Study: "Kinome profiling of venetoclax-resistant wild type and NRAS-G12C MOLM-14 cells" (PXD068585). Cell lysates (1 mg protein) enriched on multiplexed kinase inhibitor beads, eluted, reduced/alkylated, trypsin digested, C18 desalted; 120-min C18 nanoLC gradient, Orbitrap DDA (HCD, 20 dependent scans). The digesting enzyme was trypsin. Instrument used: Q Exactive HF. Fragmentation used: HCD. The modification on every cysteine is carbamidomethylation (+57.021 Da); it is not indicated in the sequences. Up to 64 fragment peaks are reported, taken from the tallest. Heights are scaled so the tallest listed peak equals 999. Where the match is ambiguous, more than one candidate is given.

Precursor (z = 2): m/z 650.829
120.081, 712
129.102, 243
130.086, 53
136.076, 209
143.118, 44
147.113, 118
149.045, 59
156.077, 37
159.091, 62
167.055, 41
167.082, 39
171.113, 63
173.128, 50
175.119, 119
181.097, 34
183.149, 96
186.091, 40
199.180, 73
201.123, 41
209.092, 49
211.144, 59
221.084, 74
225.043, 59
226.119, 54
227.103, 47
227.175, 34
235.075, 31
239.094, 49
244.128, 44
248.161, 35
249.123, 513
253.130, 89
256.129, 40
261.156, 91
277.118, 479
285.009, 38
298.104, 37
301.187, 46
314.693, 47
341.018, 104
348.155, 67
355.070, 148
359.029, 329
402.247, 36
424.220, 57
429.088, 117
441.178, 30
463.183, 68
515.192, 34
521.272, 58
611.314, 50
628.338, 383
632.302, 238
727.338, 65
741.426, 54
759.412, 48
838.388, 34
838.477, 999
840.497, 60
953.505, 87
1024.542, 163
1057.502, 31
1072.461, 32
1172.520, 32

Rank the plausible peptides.
FEADPLPENIR
Assignment confidence: 99%

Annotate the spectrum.
838.477 = y7 | 120.081 = imm. F | 249.123 = a2 | 277.118 = b2 | 628.338 = y5 | 1024.542 = y9 | 175.119 = y1 | 183.149 = int(PL-CO) | 953.505 = y8 | 463.183 = b4 | 348.155 = b3 | 211.144 = int(PL) | 741.426 = y6 | 611.314 = y5-NH3 | 209.092 = int(PE-H2O) | 227.103 = int(PE) | 402.247 = y3

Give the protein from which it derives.
Phosphatidylinositol 4-kinase type 2-beta (PI4K2B, Q8TCG2), residues 273 to 283.